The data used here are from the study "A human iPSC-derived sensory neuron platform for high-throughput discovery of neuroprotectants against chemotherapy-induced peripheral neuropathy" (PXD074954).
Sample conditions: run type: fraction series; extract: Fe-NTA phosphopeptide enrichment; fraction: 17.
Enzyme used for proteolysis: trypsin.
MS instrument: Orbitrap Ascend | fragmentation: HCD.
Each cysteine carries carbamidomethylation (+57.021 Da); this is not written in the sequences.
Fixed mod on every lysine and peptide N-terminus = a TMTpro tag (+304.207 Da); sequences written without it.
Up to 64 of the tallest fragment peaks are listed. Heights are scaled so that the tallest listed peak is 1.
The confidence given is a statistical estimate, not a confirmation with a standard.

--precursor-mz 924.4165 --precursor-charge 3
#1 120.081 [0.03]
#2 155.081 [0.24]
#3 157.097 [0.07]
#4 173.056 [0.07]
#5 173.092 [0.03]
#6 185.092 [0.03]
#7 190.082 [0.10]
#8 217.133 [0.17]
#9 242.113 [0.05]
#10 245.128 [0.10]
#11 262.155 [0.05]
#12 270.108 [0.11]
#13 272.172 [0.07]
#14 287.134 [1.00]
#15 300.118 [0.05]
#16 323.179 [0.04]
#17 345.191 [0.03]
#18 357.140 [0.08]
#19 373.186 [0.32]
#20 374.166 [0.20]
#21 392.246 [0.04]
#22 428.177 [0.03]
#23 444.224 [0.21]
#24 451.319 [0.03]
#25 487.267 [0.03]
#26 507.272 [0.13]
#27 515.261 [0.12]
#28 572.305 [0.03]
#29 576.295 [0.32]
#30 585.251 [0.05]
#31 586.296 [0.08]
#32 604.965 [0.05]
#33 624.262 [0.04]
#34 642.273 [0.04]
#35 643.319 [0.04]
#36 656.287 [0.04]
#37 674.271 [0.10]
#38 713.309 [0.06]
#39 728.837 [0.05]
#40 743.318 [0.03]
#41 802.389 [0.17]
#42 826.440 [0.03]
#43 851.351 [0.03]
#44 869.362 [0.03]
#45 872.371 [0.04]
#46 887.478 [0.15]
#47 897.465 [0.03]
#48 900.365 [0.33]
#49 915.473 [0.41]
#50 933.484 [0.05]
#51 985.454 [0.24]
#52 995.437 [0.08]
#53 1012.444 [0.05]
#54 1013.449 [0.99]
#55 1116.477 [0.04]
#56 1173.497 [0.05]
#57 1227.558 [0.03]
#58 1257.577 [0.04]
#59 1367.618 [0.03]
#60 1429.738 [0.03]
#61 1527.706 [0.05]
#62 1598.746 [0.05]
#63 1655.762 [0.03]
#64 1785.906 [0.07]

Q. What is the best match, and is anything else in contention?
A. SDS[+79.9663]PEIPFQAAAGPSDGLDASSPGN
How sure: secure

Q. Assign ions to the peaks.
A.
* 287.134 = y3+
* 1013.449 = b6+
* 915.473 = b6-H3PO4+
* 900.365 = b5+
* 373.186 = internal PFQ
* 576.295 = b3-H3PO4+
* 985.454 = a6+
* 155.081 = internal GP
* 444.224 = internal PFQA
* 374.166 = y4+
* 217.133 = internal PF-CO
* 802.389 = b5-H3PO4+
* 507.272 = b2+
* 515.261 = internal PFQAA
* 270.108 = y3-NH3+
* 674.271 = b3+
* 190.082 = y2+
* 245.128 = internal PF
* 586.296 = internal PFQAAA
* 995.437 = b6-H2O+
* 357.140 = y4-NH3+
* 173.056 = y2-NH3+
* 157.097 = internal PS-CO
* 1598.746 = b12+
* 242.113 = internal GPS
* 585.251 = internal PSDGLD
* 1173.497 = y13+
* 1527.706 = b11+
* 300.118 = internal PSD
* 392.246 = b1+
* 1116.477 = y12+
* 872.371 = a5+
* 1257.577 = b8+
* 120.081 = imm F
* 185.092 = internal PS
* 743.318 = y8-NH3+
* 1655.762 = b13+
* 1367.618 = b9-H2O+
* 1429.738 = b11-H3PO4+

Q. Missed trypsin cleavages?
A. No, none.

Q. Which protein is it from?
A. TP53-binding protein 1 (TP53BP1, Q12888), residues 1460 to 1484.

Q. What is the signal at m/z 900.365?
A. m/z 900.365 is due to b5+, that is, the first 5 residues (SDSPE), charge 1+.